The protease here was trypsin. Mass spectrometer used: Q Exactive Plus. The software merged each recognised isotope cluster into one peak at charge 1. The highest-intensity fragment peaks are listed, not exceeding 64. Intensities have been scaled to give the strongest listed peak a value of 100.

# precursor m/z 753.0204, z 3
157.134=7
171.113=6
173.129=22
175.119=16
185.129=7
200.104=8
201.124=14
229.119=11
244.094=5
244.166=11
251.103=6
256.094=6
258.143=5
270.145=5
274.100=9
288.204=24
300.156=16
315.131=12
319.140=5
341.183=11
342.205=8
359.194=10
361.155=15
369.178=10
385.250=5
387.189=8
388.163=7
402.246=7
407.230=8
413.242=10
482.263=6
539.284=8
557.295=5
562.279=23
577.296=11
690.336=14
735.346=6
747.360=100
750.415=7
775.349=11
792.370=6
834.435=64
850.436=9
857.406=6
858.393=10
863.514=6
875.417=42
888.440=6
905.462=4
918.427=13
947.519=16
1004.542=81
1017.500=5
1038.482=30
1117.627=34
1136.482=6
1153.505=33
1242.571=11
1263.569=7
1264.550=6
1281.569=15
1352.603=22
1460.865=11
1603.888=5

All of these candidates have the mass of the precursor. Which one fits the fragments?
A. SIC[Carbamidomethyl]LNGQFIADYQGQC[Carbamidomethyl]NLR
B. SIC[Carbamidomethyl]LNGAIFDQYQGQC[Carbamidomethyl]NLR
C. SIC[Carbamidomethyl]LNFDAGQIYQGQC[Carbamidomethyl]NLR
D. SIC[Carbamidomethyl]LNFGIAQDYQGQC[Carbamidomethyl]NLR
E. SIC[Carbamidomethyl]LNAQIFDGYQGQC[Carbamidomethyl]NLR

The answer is D. Number of matched b and y ions: 11 for A, 11 for B, 11 for C, 16 for D and 10 for E.

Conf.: 0.99
Identified fragments: y6 747.360, y7 875.417, y9 1153.505, y8 1038.482, y2 288.204, y4 562.279, a2 173.129, y11 1352.603, y1 175.119, b3 361.155, y10 1281.569, b2 201.124, y5 690.336, internal AQD 315.131, b7-NH3 775.349, y7-NH3 858.393, internal AQ 200.104, internal IA-CO 157.134, internal C[Carbamidomethyl]LN 388.163, y3 402.246, internal IA 185.129, internal GI 171.113, b7 792.370, y10-NH3 1264.550, b6 735.346, y9-NH3 1136.482, internal QD 244.094, internal NFG 319.140, b8 905.462